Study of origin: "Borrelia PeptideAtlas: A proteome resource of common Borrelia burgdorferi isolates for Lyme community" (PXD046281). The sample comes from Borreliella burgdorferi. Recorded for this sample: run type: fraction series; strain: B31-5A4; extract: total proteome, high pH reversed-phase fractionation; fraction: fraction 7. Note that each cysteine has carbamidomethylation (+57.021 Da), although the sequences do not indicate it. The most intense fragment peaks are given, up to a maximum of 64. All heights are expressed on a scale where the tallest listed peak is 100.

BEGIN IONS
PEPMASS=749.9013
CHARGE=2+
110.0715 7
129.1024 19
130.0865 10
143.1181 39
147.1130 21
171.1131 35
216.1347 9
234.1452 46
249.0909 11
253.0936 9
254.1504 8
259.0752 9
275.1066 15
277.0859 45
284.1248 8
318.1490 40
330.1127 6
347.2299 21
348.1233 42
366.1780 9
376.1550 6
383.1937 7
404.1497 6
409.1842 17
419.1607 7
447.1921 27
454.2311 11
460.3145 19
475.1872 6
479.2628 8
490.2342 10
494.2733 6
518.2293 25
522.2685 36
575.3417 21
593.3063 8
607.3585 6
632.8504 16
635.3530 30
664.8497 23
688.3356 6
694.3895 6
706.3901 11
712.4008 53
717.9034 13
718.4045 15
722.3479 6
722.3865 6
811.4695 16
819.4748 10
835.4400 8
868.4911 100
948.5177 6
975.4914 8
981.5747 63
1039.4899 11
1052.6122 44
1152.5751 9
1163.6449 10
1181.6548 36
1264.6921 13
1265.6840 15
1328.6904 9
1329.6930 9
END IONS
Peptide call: AVM(ox)EALGVHDILSK (near certain, 99%)
Mods: oxidation on M3; Molecular formula: C65H111N17O21S; Calculated monoisotopic mass: 1497.7861 Da; Precursor error: +1.3 ppm; Explained intensity: 85%; Bond coverage: 12 of 13; Observed mass: 1497.788 Da; Order taken from the database: A1-V2
Ion assignments: y1 = 147.1130, y2 = 234.1452, y3 = 347.2299, y4 = 460.3145, y5 = 575.3417, y6 = 712.4008, y7 = 811.4695, y8 = 868.4911, y9 = 981.5747, y10 = 1052.6122, y11 = 1181.6548, y12 = 1328.6904, y12^2 = 664.8497, b2 = 171.1131, b3 = 318.1490, b4 = 447.1921, b5 = 518.2293, b7 = 688.3356, b10 = 1039.4899, b11 = 1152.5751, y1-18 = 129.1024, y1-17 = 130.0865, y2-18 = 216.1347, y6-18 = 694.3895, y11-18 = 1163.6449, y12-64 = 1264.6921, y12-64^2 = 632.8504, b3-64 = 254.1504, b4-64 = 383.1937, b5-64 = 454.2311, b10-64 = 975.4914, a2 = 143.1181, a5 = 490.2342, precursor-64^2 = 717.9034, int M(ox)E-28 = 249.0909, int HD = 253.0936, int M(ox)E-18 = 259.0752, int M(ox)E = 277.0859, int M(ox)EA-18 = 330.1127, int M(ox)EA = 348.1233, int HDI = 366.1780, int VM(ox)E = 376.1550, int GVHD = 409.1842, int HDIL = 479.2628, immonium H = 110.0715, precursor-64^2 isotope = 718.4045, y12-64 isotope = 1265.6840, y12 isotope = 1329.6930